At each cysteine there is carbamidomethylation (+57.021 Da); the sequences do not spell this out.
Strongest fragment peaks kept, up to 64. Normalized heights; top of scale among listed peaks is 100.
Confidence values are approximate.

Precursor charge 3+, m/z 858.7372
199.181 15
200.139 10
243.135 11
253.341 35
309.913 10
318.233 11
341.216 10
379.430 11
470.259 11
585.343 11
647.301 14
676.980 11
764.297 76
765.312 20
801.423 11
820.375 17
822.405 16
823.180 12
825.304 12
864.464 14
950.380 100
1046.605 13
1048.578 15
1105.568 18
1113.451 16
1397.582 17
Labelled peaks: y7+ 764.297; y8+ +W 950.380; y9+ +Y 1113.451; y12+ +IGN 1397.582; y14++ +LE 820.375; b7+ 822.405; b9+ +IL 1048.578; internal LE 243.135
Peptide call: VPSFYLDILEIGNYWGCDEGAR (fairly confident)
Mods: only the fixed ones; Theoretical neutral mass: 2573.1897 Da; Error: +0.0 ppm; Bond coverage: 7 of 21; Protein: Alanine--glyoxylate aminotransferase (NEMVEDRAFT_v1g112567, A7SBV0); Order not fixed by the main ion series: V1-D7, I11-N13, G16-R22

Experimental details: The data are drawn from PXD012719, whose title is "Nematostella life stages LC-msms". Sample from Nematostella vectensis. Digestion protease: trypsin. The measurements were made on Q Exactive. Where isotope peaks gave a fragment's charge, it was converted to its singly charged m/z.